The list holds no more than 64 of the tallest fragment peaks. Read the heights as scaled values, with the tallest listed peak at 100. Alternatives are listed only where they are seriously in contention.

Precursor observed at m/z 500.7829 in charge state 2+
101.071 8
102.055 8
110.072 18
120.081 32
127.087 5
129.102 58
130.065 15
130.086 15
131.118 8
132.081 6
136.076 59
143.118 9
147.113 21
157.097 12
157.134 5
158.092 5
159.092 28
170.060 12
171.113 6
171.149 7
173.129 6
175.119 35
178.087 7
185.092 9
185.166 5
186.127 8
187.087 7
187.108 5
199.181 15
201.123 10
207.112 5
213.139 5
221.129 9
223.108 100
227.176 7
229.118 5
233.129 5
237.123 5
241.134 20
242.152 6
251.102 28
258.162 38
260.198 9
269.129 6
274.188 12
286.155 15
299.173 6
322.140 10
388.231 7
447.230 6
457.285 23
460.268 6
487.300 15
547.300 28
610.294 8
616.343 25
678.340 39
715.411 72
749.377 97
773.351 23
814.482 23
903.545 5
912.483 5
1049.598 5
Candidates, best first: {"WVVEVVNR": 0.99}
PTMs: none
Molecular formula: C46H73N13O12
Theoretical neutral mass: 999.5502 Da
Precursor error: +1.1 ppm
Intensity explained: 24%
Stretches of unproven order: V6-N7
Fragment matches:
Imm-E	102.055
y1-NH3	158.092
Imm-W	159.092
y1	175.119
a2	258.162
b2	286.155
y3	388.231
y4	487.300
y5	616.343
y6	715.411
y7	814.482

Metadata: Enzyme used for proteolysis: trypsin. Fragment m/z values are singly charged equivalents where a charge could be assigned, and as recorded otherwise.